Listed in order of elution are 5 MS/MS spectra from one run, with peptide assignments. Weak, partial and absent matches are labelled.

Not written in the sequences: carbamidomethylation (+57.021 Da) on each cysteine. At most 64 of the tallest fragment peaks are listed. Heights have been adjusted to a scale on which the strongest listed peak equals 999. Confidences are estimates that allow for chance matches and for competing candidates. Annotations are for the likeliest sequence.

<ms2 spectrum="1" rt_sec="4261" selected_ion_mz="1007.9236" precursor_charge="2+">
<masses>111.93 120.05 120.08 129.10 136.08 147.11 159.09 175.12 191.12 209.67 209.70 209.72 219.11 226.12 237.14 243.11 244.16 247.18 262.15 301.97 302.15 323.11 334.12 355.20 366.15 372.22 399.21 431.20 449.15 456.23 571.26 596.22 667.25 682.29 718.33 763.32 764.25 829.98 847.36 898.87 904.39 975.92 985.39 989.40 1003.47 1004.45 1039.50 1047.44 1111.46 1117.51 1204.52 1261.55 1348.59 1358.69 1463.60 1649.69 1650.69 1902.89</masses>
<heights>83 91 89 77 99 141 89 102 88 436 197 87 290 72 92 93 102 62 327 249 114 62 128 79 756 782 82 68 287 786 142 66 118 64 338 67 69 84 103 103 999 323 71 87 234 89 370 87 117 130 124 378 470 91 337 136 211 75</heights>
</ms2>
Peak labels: 175.12 y1 | 262.15 y2 | 399.21 y3 | 456.23 y4 | 571.26 y5 | 718.33 y6 | 847.36 y7 | 904.39 y8 | 1003.47 y9 | 1117.51 y10 | 1204.52 y11 | 1261.55 y12 | 1348.59 y13 | 1463.60 y14 | 1649.69 y15 | 898.87 y16^2+ | 219.11 b2 | 366.15 b3 | 667.25 b5 | 1111.46 b10 | 302.15 b3-CH4SO | 191.12 a2 | 975.92 parent-CH4SO^2+ | 334.12 int(M(ox)W) | 449.15 int(M(ox)WD) | 596.22 int(FM(ox)WD) | 120.08 F immonium | 159.09 W immonium | 1650.69 y15 M+1
Ranking: {"AFM(ox)WDSGSNVGEFDGHSR": "99%"}
Mods: oxidation on M3
Molecular formula: C86H119N25O30S
Mass error: +2.5 ppm
Cleavages seen: 16 of 17
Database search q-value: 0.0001
Measured neutral mass: 2013.833 Da

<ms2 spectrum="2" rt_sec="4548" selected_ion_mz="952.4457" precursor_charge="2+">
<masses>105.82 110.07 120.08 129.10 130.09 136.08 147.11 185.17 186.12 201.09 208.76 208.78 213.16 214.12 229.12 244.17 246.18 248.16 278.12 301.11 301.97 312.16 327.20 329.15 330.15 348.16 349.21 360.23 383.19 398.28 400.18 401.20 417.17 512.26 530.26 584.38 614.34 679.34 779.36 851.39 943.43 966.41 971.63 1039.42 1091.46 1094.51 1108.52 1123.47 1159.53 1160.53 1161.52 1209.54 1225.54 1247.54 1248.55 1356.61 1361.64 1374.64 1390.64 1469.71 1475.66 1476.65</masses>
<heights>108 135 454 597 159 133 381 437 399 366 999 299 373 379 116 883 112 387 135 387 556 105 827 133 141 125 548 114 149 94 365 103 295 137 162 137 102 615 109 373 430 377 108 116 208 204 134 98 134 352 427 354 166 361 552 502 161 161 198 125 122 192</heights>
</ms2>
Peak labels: 147.11 y1 | 248.16 y2 | 349.21 y3 | 679.34 y6 | 851.39 y8 | 966.41 y9 | 1094.51 y10 | 1209.54 y11 | 1356.61 y12 | 1469.71 y13 | 201.09 b2 | 348.16 b3 | 1225.54 b11 | 129.10 y1-H2O | 130.09 y1-NH3 | 330.15 b3-H2O | 417.17 b4-H2O | 530.26 b5-H2O | 943.43 parent-H2O^2+ | 120.08 F immonium
Ranking: {"EAFSLFDKDGDGCITTK": "99%"}
Mods: only the fixed ones
Molecular formula: C82H126N20O30S
Mass error: +5.2 ppm
Cleavages seen: 12 of 16
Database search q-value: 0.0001
Measured neutral mass: 1902.877 Da

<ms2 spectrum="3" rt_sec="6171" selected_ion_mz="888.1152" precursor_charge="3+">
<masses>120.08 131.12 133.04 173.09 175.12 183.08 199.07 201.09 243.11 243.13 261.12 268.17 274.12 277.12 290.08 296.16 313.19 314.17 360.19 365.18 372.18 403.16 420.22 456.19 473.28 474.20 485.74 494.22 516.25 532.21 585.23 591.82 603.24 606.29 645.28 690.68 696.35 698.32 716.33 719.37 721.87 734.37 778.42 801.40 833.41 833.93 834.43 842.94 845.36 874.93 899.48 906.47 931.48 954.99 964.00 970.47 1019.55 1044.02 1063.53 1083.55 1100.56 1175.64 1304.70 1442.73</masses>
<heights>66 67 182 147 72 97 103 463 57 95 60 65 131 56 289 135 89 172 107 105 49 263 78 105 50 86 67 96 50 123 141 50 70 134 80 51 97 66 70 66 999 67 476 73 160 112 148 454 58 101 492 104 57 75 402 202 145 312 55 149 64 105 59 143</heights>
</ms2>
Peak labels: -
Ranking: unknown
Measured neutral mass: 2661.324 Da

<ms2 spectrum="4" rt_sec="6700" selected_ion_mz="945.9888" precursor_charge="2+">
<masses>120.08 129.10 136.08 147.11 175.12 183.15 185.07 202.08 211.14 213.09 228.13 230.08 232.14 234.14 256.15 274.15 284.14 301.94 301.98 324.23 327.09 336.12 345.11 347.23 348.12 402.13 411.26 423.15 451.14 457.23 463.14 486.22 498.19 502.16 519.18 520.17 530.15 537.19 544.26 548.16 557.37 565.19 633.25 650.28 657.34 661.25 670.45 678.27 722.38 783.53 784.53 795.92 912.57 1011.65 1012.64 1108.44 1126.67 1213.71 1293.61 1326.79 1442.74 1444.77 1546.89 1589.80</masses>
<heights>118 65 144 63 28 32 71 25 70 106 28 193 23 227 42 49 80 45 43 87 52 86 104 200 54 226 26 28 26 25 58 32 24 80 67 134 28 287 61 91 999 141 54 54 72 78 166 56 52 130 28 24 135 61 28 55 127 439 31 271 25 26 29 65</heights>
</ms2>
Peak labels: 147.11 y1 | 234.14 y2 | 347.23 y3 | 557.37 y5 | 670.45 y6 | 783.53 y7 | 912.57 y8 | 1011.65 y9 | 1126.67 y10 | 1213.71 y11 | 1326.79 y12 | 1546.89 y14 | 230.08 b2 | 345.11 b3 | 402.13 b4 | 565.19 b5 | 678.27 b6 | 1108.44 b10 | 129.10 y1-H2O | 327.09 b3-H2O | 548.16 b5-NH3 | 661.25 b6-NH3 | 202.08 a2 | 537.19 a5 | 650.28 a6 | 183.15 int(LP-CO) | 211.14 int(LP) | 324.23 int(LLP) | 336.12 int(DGY) | 411.26 int(PIIS) | 451.14 int(DDGY) | 457.23 int(DVEL) | 136.08 Y immonium
Ranking: {"NDDGYLSDVELLPIISK": "99%"}
Mods: none
Molecular formula: C84H135N19O30
Mass error: +0.4 ppm
Cleavages seen: 14 of 16
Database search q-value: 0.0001
Measured neutral mass: 1889.963 Da

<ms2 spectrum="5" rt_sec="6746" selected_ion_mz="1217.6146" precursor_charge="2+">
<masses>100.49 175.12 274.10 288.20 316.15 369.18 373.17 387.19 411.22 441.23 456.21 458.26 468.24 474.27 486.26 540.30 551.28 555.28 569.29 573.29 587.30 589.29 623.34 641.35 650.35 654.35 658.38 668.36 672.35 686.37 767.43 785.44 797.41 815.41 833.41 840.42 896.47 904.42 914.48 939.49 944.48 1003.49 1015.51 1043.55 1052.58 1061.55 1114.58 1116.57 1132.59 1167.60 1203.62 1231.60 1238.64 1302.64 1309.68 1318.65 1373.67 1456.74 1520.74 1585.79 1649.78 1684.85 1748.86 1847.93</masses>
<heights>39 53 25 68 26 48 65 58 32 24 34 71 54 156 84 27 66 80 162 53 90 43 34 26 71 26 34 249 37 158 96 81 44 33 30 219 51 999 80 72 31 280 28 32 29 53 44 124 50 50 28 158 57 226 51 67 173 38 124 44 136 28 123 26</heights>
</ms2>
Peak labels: 175.12 y1 | 288.20 y2 | 474.27 y4 | 589.29 y5 | 904.42 y8 | 1003.49 y9 | 1116.57 y10 | 1231.60 y11 | 1302.64 y12 | 1373.67 y13 | 1520.74 y14 | 1649.78 y15 | 1748.86 y16 | 1847.93 y17 | 387.19 b4 | 486.26 b5 | 587.30 b6 | 686.37 b7 | 785.44 b8 | 914.48 b9 | 1061.55 b10 | 1132.59 b11 | 1203.62 b12 | 1318.65 b13 | 840.42 y8-CH4SO | 939.49 y9-CH4SO | 1167.60 y11-CH4SO | 1238.64 y12-CH4SO | 1309.68 y13-CH4SO | 1456.74 y14-CH4SO | 1585.79 y15-CH4SO | 1684.85 y16-CH4SO | 1015.51 y19-H2O^2+ | 369.18 b4-H2O | 468.24 b5-H2O | 569.29 b6-H2O | 668.36 b7-H2O | 767.43 b8-H2O | 896.47 b9-H2O | 1043.55 b10-H2O | 1114.58 b11-H2O | 458.26 a5 | 658.38 a7 | 274.10 int(GSE) | 316.15 int(SEV) | 373.17 int(GSEV)
Ranking: {"LGSEVTVVEFAADIVPAM(ox)DGEIR": "99%"}
Mods: oxidation on M18
Molecular formula: C106H172N26O37S
Mass error: +2.0 ppm
Cleavages seen: 16 of 22
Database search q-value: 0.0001
Measured neutral mass: 2433.215 Da

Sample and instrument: Sample origin: Arabidopsis thaliana. Conditions of this sample: strain: Columbia-0; genotype: wild type. Protease used: trypsin. Spectra were acquired by HCD fragmentation; the instrument was Q Exactive HF.